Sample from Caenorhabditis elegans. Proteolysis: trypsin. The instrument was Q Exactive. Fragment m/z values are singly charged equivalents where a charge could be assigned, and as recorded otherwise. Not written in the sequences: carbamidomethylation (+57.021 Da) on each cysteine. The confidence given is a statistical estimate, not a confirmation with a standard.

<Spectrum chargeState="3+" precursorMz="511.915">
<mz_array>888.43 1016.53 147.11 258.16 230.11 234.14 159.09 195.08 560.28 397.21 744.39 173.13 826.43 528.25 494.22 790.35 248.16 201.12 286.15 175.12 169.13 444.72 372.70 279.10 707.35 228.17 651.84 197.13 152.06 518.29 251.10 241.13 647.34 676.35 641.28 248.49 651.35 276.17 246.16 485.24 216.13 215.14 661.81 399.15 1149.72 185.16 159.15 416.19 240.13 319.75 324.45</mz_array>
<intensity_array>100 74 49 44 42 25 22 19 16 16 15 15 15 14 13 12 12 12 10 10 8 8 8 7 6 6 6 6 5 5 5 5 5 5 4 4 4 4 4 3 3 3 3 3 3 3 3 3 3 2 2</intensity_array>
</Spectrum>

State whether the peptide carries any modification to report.
Modifications to report: none.

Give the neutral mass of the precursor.
Multiplying (m/z − 1.00728) by 3 gives a neutral mass of 1532.723 Da.

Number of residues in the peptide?
12 residues.

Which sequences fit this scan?
RDQQFDPELETR
Est. probability: 99%

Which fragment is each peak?
- y1, 175.12
- y2, 276.17
- y4, 518.29
- y5, 647.34
- y6, 744.39
- y6^2+, 372.70
- b4, 528.25
- b6, 790.35
- y2-H2O, 258.16

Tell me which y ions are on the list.
y1, y2, y4, y5 and y6.

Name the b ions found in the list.
b4 and b6.

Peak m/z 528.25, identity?
m/z 528.25: b4, the first 4 residues (RDQQ), charge 1+.